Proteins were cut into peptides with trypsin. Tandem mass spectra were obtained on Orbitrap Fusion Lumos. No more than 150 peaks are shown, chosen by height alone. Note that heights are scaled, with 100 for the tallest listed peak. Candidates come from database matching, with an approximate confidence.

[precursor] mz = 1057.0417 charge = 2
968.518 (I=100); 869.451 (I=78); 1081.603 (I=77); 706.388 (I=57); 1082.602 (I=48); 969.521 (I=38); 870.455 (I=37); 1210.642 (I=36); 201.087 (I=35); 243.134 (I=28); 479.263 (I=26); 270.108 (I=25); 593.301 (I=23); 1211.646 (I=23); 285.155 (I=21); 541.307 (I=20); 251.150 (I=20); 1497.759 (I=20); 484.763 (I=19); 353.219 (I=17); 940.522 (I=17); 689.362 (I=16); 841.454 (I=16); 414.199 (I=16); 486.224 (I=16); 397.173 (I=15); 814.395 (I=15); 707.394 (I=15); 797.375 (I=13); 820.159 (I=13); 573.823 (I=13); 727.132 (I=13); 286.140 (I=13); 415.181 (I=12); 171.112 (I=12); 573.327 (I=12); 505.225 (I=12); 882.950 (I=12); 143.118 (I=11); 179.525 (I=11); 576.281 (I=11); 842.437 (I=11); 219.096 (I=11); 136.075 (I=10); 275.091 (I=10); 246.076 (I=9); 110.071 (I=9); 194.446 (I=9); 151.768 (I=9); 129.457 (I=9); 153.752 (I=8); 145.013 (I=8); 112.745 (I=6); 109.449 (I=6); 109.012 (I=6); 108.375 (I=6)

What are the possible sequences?
HLLDNLYVIEGTELNGLEA
Match confidence: 99%

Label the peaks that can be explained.
110.071 = imm(H), 136.075 = imm(Y), 143.118 = int GL-CO, 171.112 = int GL, 201.087 = y2-H2O, 219.096 = y2, 243.134 = int IE, 251.150 = b2, 285.155 = int LNG, 414.199 = int ELNG, 479.263 = b4, 486.224 = y5-NH3, 541.307 = b9++, 576.281 = b5-NH3, 593.301 = b5, 689.362 = b6-NH3, 706.388 = b6, 707.394 = b6 isotope, 841.454 = a7, 869.451 = b7, 870.455 = b7 isotope, 882.950 = b16-NH3++, 940.522 = a8, 968.518 = b8, 969.521 = b8 isotope, 1081.603 = b9, 1082.602 = b9 isotope, 1210.642 = b10, 1211.646 = b10 isotope, 1497.759 = b13

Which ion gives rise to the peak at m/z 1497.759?
The ion b13 accounts for m/z 1497.759: the first 13 residues (HLLDNLYVIEGTE), charge 1+.

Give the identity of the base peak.
Ion: b8. m/z: 968.518. Corresponds to the first 8 residues (HLLDNLYV), charge 1+.